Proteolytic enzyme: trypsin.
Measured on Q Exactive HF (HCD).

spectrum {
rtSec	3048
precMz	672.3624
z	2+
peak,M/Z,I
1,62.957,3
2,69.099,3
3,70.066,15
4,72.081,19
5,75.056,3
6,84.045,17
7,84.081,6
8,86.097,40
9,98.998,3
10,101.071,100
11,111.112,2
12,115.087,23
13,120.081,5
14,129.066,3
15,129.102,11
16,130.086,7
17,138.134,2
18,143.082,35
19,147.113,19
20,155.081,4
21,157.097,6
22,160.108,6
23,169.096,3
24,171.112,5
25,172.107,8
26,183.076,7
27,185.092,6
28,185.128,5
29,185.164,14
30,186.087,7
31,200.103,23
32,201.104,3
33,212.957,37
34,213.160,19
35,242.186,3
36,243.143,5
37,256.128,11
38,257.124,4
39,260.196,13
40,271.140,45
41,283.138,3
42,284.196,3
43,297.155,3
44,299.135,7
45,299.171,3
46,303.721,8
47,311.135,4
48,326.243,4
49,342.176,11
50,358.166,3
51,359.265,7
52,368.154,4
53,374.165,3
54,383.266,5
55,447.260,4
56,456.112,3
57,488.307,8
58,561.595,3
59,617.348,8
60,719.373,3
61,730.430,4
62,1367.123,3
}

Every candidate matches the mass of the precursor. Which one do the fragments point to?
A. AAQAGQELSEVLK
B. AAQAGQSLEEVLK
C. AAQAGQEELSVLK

Result: B, AAQAGQSLEEVLK. Matching the b and y ions to the spectrum gives 7 for A, 9 for B and 6 for C.

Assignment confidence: 0.99
Peak assignments: imm. V at 72.08; imm. E-H2O at 84.05; imm. K-NH3 at 84.08; imm. L/I at 86.10; imm. Q at 101.07; a2 at 115.09; y1-H2O at 129.10; y1-NH3 at 130.09; b2 at 143.08; y1 at 147.11; y2-H2O at 242.19; a3 at 243.14; internal QAG at 257.12; y2 at 260.20; b3 at 271.14; b4 at 342.18; y3 at 359.27; y4 at 488.31; y5 at 617.35; y6 at 730.43